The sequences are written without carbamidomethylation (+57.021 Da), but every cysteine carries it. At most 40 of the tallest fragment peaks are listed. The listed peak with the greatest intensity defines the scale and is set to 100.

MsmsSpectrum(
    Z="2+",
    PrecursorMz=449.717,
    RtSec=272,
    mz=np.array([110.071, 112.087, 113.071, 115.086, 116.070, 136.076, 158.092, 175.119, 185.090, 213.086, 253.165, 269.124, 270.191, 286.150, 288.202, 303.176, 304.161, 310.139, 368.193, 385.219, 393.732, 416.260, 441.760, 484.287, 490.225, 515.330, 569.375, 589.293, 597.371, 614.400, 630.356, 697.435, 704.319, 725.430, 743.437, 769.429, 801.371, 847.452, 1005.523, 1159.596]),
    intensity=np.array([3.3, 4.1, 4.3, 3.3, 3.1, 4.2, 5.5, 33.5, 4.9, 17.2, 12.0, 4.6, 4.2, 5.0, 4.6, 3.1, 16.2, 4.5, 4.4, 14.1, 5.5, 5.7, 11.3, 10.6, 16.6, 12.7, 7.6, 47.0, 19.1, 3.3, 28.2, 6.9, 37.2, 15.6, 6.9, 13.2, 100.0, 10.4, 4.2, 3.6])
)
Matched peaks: y1 +R at 175.12; y2 +E at 304.16; y5 +TSP at 589.29; b2 +(-17.03)-QT at 213.09; b3 +P at 310.14; y1-NH3 at 158.09; y2-H2O at 286.15; a2 at 185.09; immonium R-NH3 at 112.09
Best candidate: (-17.03)-QTPTSPER, 0.95
Modifications: cyclisation to pyroglutamate on the N-terminus | Chemical formula: C37H59N11O15 | Bonds covered: 4 of 7 | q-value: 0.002 | Neutral mass: 897.419 Da
Looks chimeric with: LRDVLQR (2+, m/z 450.27): b2 at 270.19; y2 at 303.18; b3 at 385.22; y3 at 416.26; b4 at 484.29; y4 at 515.33; b5 at 597.37; y5 at 630.36; b6 at 725.43

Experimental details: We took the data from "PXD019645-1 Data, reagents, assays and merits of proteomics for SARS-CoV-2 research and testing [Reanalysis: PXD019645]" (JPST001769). Protease used: trypsin. Recorded on Orbitrap Fusion Lumos.